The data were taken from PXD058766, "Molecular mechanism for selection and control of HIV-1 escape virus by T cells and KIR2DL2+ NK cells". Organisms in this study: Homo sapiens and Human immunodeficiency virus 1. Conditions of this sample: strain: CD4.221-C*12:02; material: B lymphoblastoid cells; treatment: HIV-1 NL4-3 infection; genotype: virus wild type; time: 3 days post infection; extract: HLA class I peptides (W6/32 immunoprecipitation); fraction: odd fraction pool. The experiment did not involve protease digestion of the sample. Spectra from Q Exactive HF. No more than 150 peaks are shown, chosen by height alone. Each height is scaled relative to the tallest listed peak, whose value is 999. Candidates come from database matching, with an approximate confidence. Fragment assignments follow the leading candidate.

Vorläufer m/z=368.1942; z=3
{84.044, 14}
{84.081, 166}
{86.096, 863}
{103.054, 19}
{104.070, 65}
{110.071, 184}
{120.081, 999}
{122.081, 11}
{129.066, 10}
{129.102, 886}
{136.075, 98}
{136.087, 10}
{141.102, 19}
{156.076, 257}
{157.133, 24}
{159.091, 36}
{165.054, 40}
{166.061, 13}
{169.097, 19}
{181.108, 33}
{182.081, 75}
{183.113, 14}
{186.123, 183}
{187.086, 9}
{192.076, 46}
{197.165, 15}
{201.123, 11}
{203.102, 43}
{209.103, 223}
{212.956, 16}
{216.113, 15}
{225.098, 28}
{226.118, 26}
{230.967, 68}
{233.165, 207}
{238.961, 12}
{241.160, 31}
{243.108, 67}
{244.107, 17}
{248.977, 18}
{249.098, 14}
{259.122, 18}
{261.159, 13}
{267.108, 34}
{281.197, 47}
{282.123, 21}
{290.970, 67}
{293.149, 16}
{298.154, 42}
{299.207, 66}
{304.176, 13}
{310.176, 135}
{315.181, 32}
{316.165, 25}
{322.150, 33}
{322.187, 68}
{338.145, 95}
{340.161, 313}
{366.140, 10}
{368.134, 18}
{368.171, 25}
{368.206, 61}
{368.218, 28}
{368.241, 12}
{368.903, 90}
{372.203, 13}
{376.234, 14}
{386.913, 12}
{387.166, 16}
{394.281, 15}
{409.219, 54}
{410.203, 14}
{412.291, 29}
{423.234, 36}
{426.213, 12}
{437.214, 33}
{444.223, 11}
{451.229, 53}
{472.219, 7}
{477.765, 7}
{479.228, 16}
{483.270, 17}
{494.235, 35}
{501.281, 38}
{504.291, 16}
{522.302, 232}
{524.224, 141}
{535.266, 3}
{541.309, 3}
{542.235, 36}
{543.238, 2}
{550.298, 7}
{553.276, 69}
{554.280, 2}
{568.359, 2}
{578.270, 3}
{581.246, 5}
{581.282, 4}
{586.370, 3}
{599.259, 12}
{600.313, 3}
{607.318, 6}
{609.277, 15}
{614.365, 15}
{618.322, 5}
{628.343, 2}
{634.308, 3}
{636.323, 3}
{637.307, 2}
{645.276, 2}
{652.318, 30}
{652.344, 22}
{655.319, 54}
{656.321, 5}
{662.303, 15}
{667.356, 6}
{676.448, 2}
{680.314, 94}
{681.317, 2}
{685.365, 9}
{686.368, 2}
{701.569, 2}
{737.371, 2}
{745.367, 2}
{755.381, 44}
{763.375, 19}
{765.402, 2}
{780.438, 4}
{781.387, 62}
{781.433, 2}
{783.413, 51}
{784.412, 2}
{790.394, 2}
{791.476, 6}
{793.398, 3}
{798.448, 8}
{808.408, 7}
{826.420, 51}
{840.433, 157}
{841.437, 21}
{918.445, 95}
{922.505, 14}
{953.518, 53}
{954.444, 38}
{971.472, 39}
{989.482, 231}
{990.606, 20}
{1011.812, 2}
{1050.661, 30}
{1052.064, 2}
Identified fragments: y1 182.081, y2 310.176, y4 553.276, y5 652.344, y6 781.387, y7 918.445, y8 989.482, b3 322.187, b4 451.229, b4++ 226.118, b5 550.298, b6 607.318, b7 793.398, y2-NH3 293.149, y3-NH3 479.228, y4-H2O 535.266, y6-H2O 763.375, y8-H2O 971.472, b3-H2O 304.176, a2 157.133, a4 423.234, a5 522.302, a7 765.402, internal AHE 338.145, internal GWK 372.203, internal AHEV 437.214, internal EVGW 472.219, immonium E-H2O 84.044, immonium K-NH3 84.081, immonium L/I 86.096, immonium H 110.071, immonium Y 136.075, immonium W 159.091, y4 isotope 554.280
Possible peptides: {"LAHEVGWKY": "99%"}
Modified residues: none
Chemical formula: C53H75N13O13
Protein: Large ribosomal subunit protein uL13 (RPL13A, P40429)
Position in protein: 141-149
Protein's organism: Homo sapiens
Precursor neutral mass: 1101.561 Da
Order taken from the database: none